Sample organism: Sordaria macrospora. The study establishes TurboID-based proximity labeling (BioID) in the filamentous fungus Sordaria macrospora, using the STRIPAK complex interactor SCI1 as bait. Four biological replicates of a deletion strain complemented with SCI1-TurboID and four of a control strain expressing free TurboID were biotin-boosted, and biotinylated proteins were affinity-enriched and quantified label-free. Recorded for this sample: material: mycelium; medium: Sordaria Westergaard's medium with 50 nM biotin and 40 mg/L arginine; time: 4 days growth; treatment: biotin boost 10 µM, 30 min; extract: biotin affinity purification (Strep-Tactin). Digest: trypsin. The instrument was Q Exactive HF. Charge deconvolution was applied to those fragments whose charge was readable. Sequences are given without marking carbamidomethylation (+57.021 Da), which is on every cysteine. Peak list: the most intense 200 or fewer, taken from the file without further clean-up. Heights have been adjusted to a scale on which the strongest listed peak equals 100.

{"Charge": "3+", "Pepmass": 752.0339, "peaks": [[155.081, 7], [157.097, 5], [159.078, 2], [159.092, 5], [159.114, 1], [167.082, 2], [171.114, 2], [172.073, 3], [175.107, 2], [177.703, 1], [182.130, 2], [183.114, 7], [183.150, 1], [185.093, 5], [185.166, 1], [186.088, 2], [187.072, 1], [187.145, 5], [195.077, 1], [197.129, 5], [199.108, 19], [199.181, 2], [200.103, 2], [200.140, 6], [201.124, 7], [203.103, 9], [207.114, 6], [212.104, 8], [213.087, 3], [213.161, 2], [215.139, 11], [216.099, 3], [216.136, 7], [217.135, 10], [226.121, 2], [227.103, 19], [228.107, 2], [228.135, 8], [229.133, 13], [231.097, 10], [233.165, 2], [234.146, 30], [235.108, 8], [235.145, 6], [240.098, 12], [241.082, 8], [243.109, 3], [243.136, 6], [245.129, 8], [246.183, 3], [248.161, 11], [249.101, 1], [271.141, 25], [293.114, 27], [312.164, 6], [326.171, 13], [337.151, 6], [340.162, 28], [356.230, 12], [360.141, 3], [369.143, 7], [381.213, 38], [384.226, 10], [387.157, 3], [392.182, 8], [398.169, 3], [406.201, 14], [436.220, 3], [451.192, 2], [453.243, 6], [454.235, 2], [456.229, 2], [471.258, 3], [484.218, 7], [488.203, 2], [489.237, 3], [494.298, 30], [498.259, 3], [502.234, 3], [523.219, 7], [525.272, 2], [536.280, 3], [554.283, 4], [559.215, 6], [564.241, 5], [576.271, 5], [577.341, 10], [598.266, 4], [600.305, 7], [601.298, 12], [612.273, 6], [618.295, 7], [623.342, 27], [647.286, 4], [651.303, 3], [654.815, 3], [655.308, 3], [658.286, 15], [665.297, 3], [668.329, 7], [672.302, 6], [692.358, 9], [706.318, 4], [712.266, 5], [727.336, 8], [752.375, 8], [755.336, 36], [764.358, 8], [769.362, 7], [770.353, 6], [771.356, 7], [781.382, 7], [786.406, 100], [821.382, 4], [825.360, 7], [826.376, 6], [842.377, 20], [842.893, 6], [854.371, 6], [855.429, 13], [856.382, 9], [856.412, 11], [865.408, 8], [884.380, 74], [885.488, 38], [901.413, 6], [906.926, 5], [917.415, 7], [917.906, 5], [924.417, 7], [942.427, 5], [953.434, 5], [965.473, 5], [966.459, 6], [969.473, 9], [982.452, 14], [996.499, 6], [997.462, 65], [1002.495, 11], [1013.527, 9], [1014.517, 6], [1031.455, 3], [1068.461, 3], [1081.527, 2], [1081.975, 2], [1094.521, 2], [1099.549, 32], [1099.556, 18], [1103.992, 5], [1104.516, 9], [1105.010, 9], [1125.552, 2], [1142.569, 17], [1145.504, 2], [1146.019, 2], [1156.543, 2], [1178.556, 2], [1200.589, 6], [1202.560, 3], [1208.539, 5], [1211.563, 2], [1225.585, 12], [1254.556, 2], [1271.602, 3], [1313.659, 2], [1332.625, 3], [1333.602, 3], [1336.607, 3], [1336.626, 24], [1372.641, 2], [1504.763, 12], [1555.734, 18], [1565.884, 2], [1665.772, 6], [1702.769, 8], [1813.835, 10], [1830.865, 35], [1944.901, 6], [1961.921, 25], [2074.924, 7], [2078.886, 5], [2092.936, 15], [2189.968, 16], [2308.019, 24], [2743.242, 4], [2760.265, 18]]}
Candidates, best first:
1. VGNLSFYTTEEQVYELFSK - very high
Modifications: none; Monoisotopic mass: 2253.0841 Da; Error: -1.9 ppm; Share of listed intensity explained: 24%; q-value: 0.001; Observed mass: 2253.080 Da
What each peak is:
- 157.097: b2+
- 216.136: y2-H2O+
- 234.146: y2+
- 271.141: b3+
- 356.230: a4+
- 360.141: int(TEE)
- 381.213: y3+
- 384.226: b4+
- 392.182: int(VYE)
- 406.201: int(YEL)
- 453.243: b5-H2O+
- 454.235: b5-NH3+
- 471.258: b5+
- 488.203: int(TEEQ)
- 494.298: y4+
- 498.259: y8-H2O++
- 601.298: b6-NH3+
- 623.342: y5+
- 764.358: b7-NH3+
- 781.382: b7+
- 786.406: y6+
- 865.408: b8-NH3+
- 965.473: b9-H2O+
- 966.459: b9-NH3+
- 996.499: y8-NH3+
- 1013.527: y8+
- 1094.521: b10-H2O+
- 1125.552: y9-NH3+
- 1142.569: y9+
- 1271.602: y10+